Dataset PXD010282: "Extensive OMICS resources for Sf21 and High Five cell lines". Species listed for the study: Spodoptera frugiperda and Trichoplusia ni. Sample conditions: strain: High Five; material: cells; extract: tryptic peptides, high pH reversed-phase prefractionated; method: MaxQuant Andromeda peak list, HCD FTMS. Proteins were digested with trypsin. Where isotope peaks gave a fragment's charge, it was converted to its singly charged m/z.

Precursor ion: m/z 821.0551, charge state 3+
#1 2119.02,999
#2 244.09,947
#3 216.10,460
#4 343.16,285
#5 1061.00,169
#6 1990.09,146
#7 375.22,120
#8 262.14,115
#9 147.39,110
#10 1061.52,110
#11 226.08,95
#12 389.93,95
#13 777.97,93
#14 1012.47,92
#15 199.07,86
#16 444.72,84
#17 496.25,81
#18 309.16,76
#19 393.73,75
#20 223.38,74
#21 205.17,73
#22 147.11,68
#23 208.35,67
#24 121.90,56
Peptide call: NEVPTQNMAENKDDSTQALLDK [tentative]
Fragment ions: 147.11 y1, 216.10 a2, 226.08 b2-H2O, 244.09 b2, 262.14 y2, 343.16 b3, 375.22 y3, 2119.02 y19